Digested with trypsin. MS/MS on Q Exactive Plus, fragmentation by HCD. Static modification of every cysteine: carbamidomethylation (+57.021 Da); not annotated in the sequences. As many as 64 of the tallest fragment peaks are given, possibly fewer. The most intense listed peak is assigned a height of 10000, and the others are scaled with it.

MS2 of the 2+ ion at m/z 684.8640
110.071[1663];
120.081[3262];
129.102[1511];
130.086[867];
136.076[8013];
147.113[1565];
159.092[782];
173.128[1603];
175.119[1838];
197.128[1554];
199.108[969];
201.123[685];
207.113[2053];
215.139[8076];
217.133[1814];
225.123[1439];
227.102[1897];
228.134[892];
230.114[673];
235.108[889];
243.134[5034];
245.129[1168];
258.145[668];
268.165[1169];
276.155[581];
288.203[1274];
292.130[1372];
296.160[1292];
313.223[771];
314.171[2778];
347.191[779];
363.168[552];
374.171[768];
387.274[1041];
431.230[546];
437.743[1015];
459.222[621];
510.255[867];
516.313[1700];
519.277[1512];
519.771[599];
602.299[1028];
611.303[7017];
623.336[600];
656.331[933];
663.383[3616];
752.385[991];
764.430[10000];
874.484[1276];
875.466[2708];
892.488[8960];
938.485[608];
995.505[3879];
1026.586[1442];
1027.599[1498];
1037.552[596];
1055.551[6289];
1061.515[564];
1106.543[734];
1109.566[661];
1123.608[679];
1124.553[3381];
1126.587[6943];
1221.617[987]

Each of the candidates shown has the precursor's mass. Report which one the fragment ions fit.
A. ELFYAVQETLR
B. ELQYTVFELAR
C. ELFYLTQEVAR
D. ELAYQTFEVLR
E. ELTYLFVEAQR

ELAYQTFEVLR, option D. Matched b and y ions by option: 4 for A, 3 for B, 3 for C, 11 for D and 4 for E.

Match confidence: very high, 99%
Assignments:
* 175.119 = y1
* 288.203 = y2
* 387.274 = y3
* 516.313 = y4
* 663.383 = y5
* 764.430 = y6
* 892.488 = y7
* 1055.551 = y8
* 1126.587 = y9
* 243.134 = b2
* 314.171 = b3
* 874.484 = y7-H2O
* 875.466 = y7-NH3
* 437.743 = y7-H2O 2+
* 519.277 = y8-H2O 2+
* 519.771 = y8-NH3 2+
* 1109.566 = y9-NH3
* 225.123 = b2-H2O
* 296.160 = b3-H2O
* 459.222 = b4-H2O
* 215.139 = a2
* 207.113 = int. AY-CO
* 230.114 = int. QT
* 235.108 = int. AY
* 292.130 = int. YQ
* 363.168 = int. AYQ
* 120.081 = imm F
* 136.076 = imm Y